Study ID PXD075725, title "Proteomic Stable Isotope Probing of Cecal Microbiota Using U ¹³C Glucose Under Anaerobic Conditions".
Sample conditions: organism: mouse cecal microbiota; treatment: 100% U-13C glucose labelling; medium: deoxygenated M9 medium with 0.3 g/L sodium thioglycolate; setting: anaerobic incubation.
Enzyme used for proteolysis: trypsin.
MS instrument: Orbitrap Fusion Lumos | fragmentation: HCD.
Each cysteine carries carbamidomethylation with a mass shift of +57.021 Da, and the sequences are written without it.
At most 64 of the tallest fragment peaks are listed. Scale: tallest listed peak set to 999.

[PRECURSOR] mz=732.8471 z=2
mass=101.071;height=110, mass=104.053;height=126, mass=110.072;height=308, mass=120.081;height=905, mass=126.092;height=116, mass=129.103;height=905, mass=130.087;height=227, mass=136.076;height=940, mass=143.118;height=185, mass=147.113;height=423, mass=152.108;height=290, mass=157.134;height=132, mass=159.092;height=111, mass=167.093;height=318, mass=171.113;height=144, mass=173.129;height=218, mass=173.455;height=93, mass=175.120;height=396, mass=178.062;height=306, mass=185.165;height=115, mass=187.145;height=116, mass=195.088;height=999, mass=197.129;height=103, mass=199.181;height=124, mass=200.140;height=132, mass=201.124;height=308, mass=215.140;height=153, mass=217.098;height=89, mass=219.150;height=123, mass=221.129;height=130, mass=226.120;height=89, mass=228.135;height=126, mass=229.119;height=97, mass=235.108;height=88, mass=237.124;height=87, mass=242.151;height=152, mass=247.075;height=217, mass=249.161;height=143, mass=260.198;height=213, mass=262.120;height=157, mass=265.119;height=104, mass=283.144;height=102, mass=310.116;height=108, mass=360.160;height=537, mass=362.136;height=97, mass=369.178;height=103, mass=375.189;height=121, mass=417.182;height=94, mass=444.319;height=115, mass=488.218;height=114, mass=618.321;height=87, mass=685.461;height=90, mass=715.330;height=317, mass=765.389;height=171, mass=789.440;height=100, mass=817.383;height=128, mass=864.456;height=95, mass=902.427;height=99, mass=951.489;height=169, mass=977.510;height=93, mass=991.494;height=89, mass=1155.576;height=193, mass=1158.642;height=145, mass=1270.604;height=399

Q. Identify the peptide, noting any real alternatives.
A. {"GHN(deam)GFSVFTGVGER": "99%"}

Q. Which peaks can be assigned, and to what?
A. 110.072 [immonium H], 120.081 [immonium F], 167.093 [a2], 175.120 [y1], 195.088 [b2], 310.116 [b3], 618.321 [y6], 765.389 [y7], 864.456 [y8], 951.489 [y9], 1155.576 [y11], 1270.604 [y12]

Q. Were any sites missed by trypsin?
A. None were missed.

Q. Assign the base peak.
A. The signal at m/z 195.088 corresponds to b2, namely the first 2 residues (GH), charge 1+.

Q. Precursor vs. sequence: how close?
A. That is an error of +0.2 ppm, since the calculated m/z is 732.8469.